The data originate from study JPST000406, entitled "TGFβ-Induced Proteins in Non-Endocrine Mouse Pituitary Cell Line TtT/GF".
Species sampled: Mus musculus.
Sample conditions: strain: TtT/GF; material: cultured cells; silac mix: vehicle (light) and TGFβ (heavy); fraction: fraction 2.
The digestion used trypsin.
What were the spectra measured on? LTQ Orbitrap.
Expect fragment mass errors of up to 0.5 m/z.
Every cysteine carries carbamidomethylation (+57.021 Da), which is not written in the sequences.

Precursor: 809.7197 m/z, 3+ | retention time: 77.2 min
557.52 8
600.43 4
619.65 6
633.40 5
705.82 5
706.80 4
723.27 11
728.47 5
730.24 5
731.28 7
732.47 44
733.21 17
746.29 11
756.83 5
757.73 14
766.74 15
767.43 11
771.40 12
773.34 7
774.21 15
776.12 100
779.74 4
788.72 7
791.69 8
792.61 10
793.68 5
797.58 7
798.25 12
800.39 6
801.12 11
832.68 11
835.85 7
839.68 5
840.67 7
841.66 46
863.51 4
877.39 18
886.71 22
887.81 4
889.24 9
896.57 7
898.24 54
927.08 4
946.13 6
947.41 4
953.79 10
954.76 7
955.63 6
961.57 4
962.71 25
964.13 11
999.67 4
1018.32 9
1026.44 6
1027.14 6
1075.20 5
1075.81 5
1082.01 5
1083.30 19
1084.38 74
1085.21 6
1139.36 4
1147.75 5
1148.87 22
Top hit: MEDQELMSPEHTLETVSFLGK(+6.02) - confident
Modifications: a heavy SILAC label on K21 | Molecular formula: C98[13C]6H165N25O37S2 | Precursor error: -2.8 ppm | Share of listed intensity explained: 59% | Backbone bonds with an ion: 11 of 20 | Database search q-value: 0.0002
Fragment matches:
* 557.52 = y5
* 633.40 = b5
* 732.47 = y13++
* 746.29 = b6
* 757.73 = y7
* 771.40 = b13++
* 776.12 = y14++
* 832.68 = y15-H2O++
* 841.66 = y15++
* 877.39 = b7
* 886.71 = b15++ or y8
* 889.24 = y16-H2O++
* 898.24 = y16++
* 947.41 = b8-NH3
* 962.71 = y17++
* 999.67 = y9
* 1084.38 = y19++
* 1148.87 = y20++